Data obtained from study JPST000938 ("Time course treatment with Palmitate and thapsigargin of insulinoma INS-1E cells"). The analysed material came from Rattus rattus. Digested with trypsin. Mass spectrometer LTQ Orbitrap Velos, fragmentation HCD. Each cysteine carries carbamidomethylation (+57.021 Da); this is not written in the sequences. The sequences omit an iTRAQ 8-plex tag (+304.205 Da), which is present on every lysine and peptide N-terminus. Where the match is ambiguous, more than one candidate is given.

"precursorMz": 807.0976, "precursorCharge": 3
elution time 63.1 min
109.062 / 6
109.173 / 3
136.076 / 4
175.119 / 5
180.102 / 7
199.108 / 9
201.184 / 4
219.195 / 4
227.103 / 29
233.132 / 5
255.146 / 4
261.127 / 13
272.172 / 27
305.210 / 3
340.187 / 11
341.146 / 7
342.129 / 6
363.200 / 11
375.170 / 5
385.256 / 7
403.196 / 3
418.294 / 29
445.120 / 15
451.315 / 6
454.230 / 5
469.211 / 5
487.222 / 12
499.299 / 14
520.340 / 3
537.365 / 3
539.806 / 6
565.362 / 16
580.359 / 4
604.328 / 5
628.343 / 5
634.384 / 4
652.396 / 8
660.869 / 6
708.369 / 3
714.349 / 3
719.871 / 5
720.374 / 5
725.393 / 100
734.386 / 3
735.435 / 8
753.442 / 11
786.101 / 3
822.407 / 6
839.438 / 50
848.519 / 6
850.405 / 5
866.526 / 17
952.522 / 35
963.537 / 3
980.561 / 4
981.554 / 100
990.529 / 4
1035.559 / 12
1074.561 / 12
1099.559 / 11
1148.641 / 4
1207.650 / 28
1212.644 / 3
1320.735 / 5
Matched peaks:
- 175.119: y1
- 199.108: internal PE-CO
- 227.103: internal PE
- 233.132: internal LM[+15.9949]-CO
- 255.146: y2-NH3
- 261.127: internal LM[+15.9949]
- 272.172: y2
- 305.210: tag ion
- 340.187: internal PEL
- 341.146: internal NPE
- 342.129: internal DPE
- 363.200: y6++
- 375.170: internal M[+15.9949]LN
- 385.256: y3
- 418.294: b1
- 454.230: internal LNPE
- 487.222: internal PELM[+15.9949]
- 499.299: y4
- 537.365: a2
- 565.362: b2
- 628.343: y5
- 634.384: b3-H2O
- 652.396: b3
- 708.369: y6-NH3
- 714.349: internal PELM[+15.9949]LN
- 719.871: y12++
- 720.374: y12++ iso1
- 725.393: y6
- 735.435: b4-H2O
- 753.442: b4
- 822.407: y7-NH3
- 839.438: y7
- 848.519: b5-H2O
- 866.526: b5
- 952.522: y8
- 963.537: b6-H2O
- 981.554: b6
- 1035.559: y9-CH4SO
- 1099.559: y9
- 1148.641: y10-CH4SO
- 1207.650: b8
- 1212.644: y10
- 1320.735: b9
First choice: LFSTLDPELM[+15.9949]LNPENLPR
ID confidence: 99%
Other contenders: none in contention
Modifications: oxidation on M10
Chemical formula: C101[13C]7H175N26[15N]O33S
Calculated mass: 2418.2772 Da
Matched intensity: 86%
Bonds covered: 16 of 17
Observed mass: 2418.271 Da